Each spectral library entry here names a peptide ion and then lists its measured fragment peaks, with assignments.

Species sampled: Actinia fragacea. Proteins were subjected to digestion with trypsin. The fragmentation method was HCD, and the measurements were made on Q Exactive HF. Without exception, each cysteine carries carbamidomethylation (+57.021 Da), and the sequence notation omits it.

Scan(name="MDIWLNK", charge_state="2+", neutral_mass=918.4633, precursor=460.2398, Mz=[101.071, 102.055, 104.053, 105.066, 110.072, 115.087, 120.081, 129.103, 130.050, 130.087, 131.082, 136.076, 141.102, 143.118, 145.097, 147.077, 147.113, 157.134, 158.093, 159.092, 169.134, 173.129, 174.059, 175.119, 177.103, 183.114, 187.144, 197.129, 199.108, 199.181, 200.140, 201.070, 201.124, 204.135, 207.114, 209.129, 210.889, 211.108, 215.139, 219.080, 219.150, 226.119, 226.156, 227.176, 228.135, 229.120, 230.049, 233.129, 234.124, 234.146, 235.109, 235.145, 242.186, 243.134, 244.130, 244.166, 246.156, 247.075, 247.145, 260.197, 261.157, 271.177, 272.177, 288.203, 296.198, 300.171, 303.215, 303.791, 313.131, 331.170, 339.203, 347.229, 356.145, 360.159, 369.764, 374.240, 378.142, 401.749, 407.266, 414.212, 415.196, 417.246, 442.304, 465.210, 474.266, 493.205, 506.334, 560.320, 580.310, 621.358, 660.331, 666.361, 672.428, 673.405, 693.396, 788.429, 790.411, 794.411, 807.437, 907.499], intensity=[111, 126, 748, 107, 170, 58, 999, 795, 82, 230, 63, 408, 89, 53, 46, 107, 698, 56, 63, 324, 127, 89, 111, 341, 140, 141, 68, 127, 80, 186, 76, 138, 203, 47, 86, 73, 187, 90, 151, 166, 259, 126, 72, 63, 268, 96, 50, 67, 60, 62, 56, 57, 49, 47, 104, 426, 90, 315, 108, 367, 431, 88, 84, 162, 147, 199, 102, 70, 54, 191, 61, 307, 59, 57, 47, 259, 57, 50, 47, 58, 223, 135, 81, 60, 48, 82, 60, 324, 189, 74, 50, 49, 167, 152, 341, 279, 84, 49, 229, 74], assignment=["", "", "imm(M)", "", "", "", "", "y1-H2O", "", "y1-NH3", "", "", "", "", "", "", "y1", "", "", "imm(W)", "", "", "", "", "", "", "", "", "", "", "", "", "", "", "", "", "", "", "", "a2", "", "", "", "", "", "", "", "", "", "", "", "", "", "", "y2-NH3", "", "", "b2", "", "", "y2", "", "", "", "", "", "", "", "", "", "", "", "", "b3", "", "y3", "", "", "", "int. WLN", "int. DIW", "", "", "", "", "", "", "y4", "", "", "", "", "", "y5", "", "y6", "", "", "", ""])
Estimated confidence: near certain

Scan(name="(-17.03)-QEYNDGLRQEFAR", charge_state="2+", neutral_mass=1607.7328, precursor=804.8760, Mz=[110.072, 112.088, 114.067, 116.071, 120.081, 122.190, 129.103, 130.087, 133.043, 136.076, 140.047, 141.102, 143.118, 147.113, 158.093, 159.092, 171.113, 175.119, 175.127, 183.150, 186.124, 201.124, 201.213, 201.338, 201.350, 201.465, 229.130, 230.078, 235.119, 243.134, 244.166, 246.157, 246.182, 260.197, 278.115, 303.785, 331.143, 333.213, 342.129, 355.163, 359.136, 376.115, 376.199, 393.225, 433.134, 446.299, 447.301, 471.253, 472.220, 473.170, 473.223, 475.255, 480.260, 488.770, 489.230, 522.267, 528.229, 537.772, 541.241, 542.245, 546.286, 560.254, 584.315, 594.791, 613.318, 633.215, 641.312, 650.327, 673.214, 684.839, 690.237, 690.402, 693.351, 769.392, 772.371, 783.861, 784.365, 787.414, 789.402, 795.866, 796.366, 878.401, 959.416, 959.514, 1002.457, 1059.023, 1074.530, 1087.482, 1091.021, 1188.539, 1189.558, 1216.522, 1363.597, 1390.644, 1406.624, 1434.623, 1435.633, 1452.637, 1453.644, 1521.674], intensity=[62, 31, 20, 19, 91, 17, 116, 36, 52, 199, 22, 19, 60, 77, 45, 91, 32, 255, 19, 19, 22, 20, 35, 46, 23, 19, 41, 16, 28, 23, 17, 43, 17, 24, 29, 24, 17, 85, 17, 17, 65, 23, 24, 143, 17, 25, 32, 16, 23, 20, 61, 23, 18, 999, 24, 38, 35, 25, 28, 44, 22, 42, 20, 21, 17, 32, 32, 84, 17, 77, 27, 80, 22, 17, 21, 30, 39, 41, 66, 59, 120, 45, 31, 67, 19, 43, 42, 20, 32, 35, 17, 98, 57, 16, 50, 47, 54, 32, 40, 18], assignment=["", "imm(R-NH3)", "", "", "imm(F)", "", "", "", "", "imm(Y)", "", "", "int. GL-CO", "", "y1-NH3", "", "int. GL", "y1", "", "", "", "", "", "", "", "", "y2-NH3", "int. ND", "", "", "", "y2", "", "", "int. YN", "", "", "", "", "", "", "", "y3-NH3", "y3", "", "", "", "", "", "", "", "", "y8-NH3++", "y8++", "", "y4", "", "y9-NH3++", "", "", "y9++", "", "", "y10-NH3++", "", "b5", "", "y5", "b6-NH3", "y11++", "b6", "", "", "", "", "", "", "", "y6-NH3", "precursor-H2O++", "precursor-NH3++", "", "b8", "y8-NH3", "", "", "y9-NH3", "b9", "", "", "", "b10", "b11", "", "", "b12", "b12 13C", "", "", ""])
Estimated confidence: near certain

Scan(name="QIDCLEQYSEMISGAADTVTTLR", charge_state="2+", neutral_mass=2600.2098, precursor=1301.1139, Mz=[121.283, 133.061, 144.633, 175.119, 197.129, 214.155, 242.151, 243.135, 276.066, 288.204, 298.141, 303.789, 325.422, 329.183, 339.168, 340.152, 345.143, 357.177, 389.149, 389.252, 403.166, 409.173, 426.200, 428.180, 446.190, 472.187, 490.299, 494.262, 497.272, 500.181, 517.210, 517.260, 518.194, 522.256, 527.247, 531.225, 545.258, 589.367, 612.293, 613.264, 628.343, 630.292, 646.253, 674.315, 690.415, 692.326, 741.326, 742.308, 751.367, 757.349, 759.334, 775.364, 793.370, 802.379, 805.442, 809.316, 869.384, 870.374, 876.477, 887.396, 905.952, 947.524, 1004.537, 1013.503, 1032.449, 1033.433, 1050.455, 1070.669, 1071.663, 1091.569, 1119.481, 1186.691, 1199.599, 1204.652, 1231.502, 1266.531, 1267.528, 1292.106, 1314.627, 1335.695, 1407.645, 1427.712, 1446.722, 1464.733, 1466.724, 1498.755, 1533.758, 1551.766, 1585.785, 1611.867, 1696.802, 1714.827, 1715.568, 1792.891, 1810.886, 1825.867, 1842.891, 1911.943, 1971.930, 2059.013], intensity=[46, 39, 209, 229, 74, 134, 60, 41, 101, 92, 62, 67, 56, 42, 63, 60, 51, 158, 117, 79, 73, 123, 60, 88, 54, 38, 235, 45, 39, 199, 101, 47, 78, 221, 80, 43, 54, 110, 68, 180, 38, 94, 64, 62, 310, 37, 72, 183, 65, 42, 117, 89, 37, 37, 199, 62, 42, 51, 297, 76, 52, 111, 394, 100, 62, 181, 64, 51, 121, 999, 47, 93, 91, 373, 42, 39, 43, 176, 63, 317, 37, 78, 45, 156, 50, 41, 41, 567, 62, 144, 53, 321, 38, 49, 405, 62, 139, 89, 96, 90], assignment=["", "", "", "y1", "", "a2", "b2", "int. LE", "int. DC", "y2", "", "", "", "a3", "b3-H2O", "b3-NH3", "", "b3", "int. IDC", "y3", "int. CLE", "", "", "", "", "", "y4", "", "", "b4-NH3", "b4", "", "int. DCLE", "", "", "int. CLEQ", "", "y5", "", "b5-NH3", "", "b5", "", "", "y6", "", "b6-H2O", "b6-NH3", "", "", "b6", "", "", "", "y7", "", "b7-H2O", "b7-NH3", "y8", "b7", "", "y9", "y10", "", "b8-H2O", "b8-NH3", "b8", "", "", "y11", "b9-H2O", "", "", "y12", "", "b10", "b10 13C", "precursor-H2O++", "", "y13", "", "", "y14-H2O", "y14", "", "", "y15-H2O", "y15", "", "", "", "y16", "", "", "", "y17-NH3", "y17", "", "y18", ""])
Estimated confidence: near certain